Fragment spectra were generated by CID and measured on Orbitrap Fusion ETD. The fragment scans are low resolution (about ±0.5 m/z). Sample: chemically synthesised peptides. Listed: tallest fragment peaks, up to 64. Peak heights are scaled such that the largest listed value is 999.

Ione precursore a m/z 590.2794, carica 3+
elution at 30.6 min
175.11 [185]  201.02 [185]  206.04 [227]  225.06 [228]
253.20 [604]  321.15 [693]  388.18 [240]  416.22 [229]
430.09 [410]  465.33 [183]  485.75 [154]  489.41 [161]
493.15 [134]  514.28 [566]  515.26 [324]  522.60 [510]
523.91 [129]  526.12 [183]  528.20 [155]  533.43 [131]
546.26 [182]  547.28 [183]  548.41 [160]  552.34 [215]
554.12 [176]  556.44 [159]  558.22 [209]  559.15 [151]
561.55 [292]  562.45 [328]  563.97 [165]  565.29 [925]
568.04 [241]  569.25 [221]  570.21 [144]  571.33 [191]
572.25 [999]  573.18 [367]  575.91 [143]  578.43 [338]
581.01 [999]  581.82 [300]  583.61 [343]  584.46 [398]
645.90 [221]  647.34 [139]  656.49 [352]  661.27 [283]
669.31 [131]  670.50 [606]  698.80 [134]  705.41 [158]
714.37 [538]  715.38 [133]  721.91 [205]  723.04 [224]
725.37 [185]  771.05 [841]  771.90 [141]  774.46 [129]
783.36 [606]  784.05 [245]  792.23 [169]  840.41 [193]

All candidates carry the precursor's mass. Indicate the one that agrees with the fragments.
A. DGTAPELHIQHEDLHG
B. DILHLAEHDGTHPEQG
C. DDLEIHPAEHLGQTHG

The answer is DILHLAEHDGTHPEQG, option B. Matched b and y ions stand at 3 for A, 13 for B and 2 for C.

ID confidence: 99%
Labelled peaks: [(771.05, "y14++"), (783.36, "b14++"), (670.50, "b12++"), (714.37, "y13++"), (522.60, "b9++ or b14+++"), (430.09, "y4"), (584.46, "precursor-H2O+++"), (645.90, "y12++"), (840.41, "y8"), (201.02, "a2"), (725.37, "y7"), (465.33, "b8++"), (554.12, "y10++"), (489.41, "y9++"), (774.46, "b7-H2O or b14-H2O++")]